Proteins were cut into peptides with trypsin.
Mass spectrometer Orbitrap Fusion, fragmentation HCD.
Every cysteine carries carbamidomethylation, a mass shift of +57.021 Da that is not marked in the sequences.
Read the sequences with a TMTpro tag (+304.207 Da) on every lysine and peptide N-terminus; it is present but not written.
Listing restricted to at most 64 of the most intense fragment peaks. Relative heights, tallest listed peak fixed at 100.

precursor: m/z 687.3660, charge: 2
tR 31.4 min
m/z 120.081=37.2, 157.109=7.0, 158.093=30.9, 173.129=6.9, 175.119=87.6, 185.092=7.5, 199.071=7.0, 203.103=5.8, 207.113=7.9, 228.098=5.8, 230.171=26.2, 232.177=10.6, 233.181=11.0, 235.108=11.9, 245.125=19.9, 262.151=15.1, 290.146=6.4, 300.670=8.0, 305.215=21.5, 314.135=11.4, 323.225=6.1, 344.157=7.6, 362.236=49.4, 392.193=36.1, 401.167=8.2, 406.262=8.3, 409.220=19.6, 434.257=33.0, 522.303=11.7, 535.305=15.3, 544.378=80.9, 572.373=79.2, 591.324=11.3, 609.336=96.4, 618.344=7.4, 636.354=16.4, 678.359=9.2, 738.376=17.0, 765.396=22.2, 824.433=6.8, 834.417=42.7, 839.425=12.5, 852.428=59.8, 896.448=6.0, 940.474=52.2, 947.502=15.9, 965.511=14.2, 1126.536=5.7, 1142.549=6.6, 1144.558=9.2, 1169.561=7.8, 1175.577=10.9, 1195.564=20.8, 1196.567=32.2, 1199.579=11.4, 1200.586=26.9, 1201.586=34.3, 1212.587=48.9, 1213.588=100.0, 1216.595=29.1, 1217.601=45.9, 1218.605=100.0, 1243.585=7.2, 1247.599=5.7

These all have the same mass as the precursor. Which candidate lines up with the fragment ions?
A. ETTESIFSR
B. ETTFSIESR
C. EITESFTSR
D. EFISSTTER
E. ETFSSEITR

Which one? A, ETTESIFSR. Per candidate, the matched b and y ions number 14 for A, 8 for B, 4 for C, 3 for D and 5 for E.

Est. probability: 0.99
Fragment matches: [(120.08, "Imm-F"), (157.11, "y1-H2O"), (158.09, "y1-NH3"), (175.12, "y1"), (185.09, "int(TT-H2O)"), (203.10, "int(TT)"), (207.11, "int(FS-CO)"), (235.11, "int(FS)"), (245.13, "y2-NH3"), (262.15, "y2"), (305.22, "whole tag"), (392.19, "y3-NH3"), (406.26, "a1"), (409.22, "y3"), (434.26, "b1"), (522.30, "y4"), (535.31, "b2"), (591.32, "y5-H2O"), (609.34, "y5"), (618.34, "b3-H2O"), (636.35, "b3"), (678.36, "p-H2O²⁺"), (738.38, "y6"), (765.40, "b4"), (824.43, "a5"), (834.42, "b5-H2O"), (839.43, "y7"), (852.43, "b5"), (940.47, "y8"), (947.50, "b6-H2O"), (965.51, "b6")]